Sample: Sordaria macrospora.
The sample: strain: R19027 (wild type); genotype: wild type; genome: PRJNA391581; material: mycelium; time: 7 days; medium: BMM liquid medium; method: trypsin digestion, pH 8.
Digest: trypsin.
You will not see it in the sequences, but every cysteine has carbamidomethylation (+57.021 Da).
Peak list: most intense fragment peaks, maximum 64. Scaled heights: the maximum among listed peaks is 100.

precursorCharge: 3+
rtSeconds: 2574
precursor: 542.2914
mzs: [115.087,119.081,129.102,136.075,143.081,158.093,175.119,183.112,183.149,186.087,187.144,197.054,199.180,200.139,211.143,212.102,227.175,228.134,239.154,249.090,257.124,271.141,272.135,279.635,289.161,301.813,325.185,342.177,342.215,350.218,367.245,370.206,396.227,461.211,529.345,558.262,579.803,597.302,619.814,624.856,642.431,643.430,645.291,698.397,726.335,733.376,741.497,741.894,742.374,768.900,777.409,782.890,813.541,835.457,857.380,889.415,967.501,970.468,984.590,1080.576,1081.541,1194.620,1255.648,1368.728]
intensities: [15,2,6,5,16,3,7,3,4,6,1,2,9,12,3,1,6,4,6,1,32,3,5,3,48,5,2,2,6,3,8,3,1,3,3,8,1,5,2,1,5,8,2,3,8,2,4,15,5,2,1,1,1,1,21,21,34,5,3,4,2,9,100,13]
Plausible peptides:
1) AANLPLRPFSPGDNR (confidence 99%)
Formula: C71H113N23O21 | Monoisotopic mass: 1623.8481 Da | Error: +2.6 ppm | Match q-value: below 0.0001 | Protein: DDHD domain-containing protein (SMACR_08800, A0A8S8ZF57) | Species: Sordaria macrospora | Precursor neutral mass: 1623.852 Da
Explained peaks: 1255.648 (y(11)), 289.161 (y(2)), 257.124 (b(3)), 889.415 (y(8)), 143.081 (b(2)), 741.894 (y(13)(2+)), 115.087 (a(2)), 1368.728 (y(12)), 200.139 (internal NL-CO), 558.262 (y(5)), 367.245 (internal PLR), 175.119 (y(1)), 186.087 (internal AN), 342.215 (a(4)), 272.135 (y(2)-NH3), 183.149 (internal LP-CO), 228.134 (internal NL), 211.143 (internal LP), 370.206 (b(4)), 279.635 (y(5)(2+)), 461.211 (y(4)), 698.397 (internal PLRPFS), 158.093 (y(1)-NH3), 733.376 (y(13)-NH3(2+)), 325.185 (internal NLP), 619.814 (y(11)-NH3(2+)), 645.291 (y(6)), 768.900 (y(14)-NH3(2+)), 777.409 (y(14)(2+)), 579.803 (y(10)(2+))
Further peaks fit a co-eluting peptide: VGNAVLIIQR, 2+, precursor 541.84. Ions: 271.141 (b(3)), 342.177 (b(4)), 529.345 (y(4)), 642.431 (y(5)), 741.497 (y(6))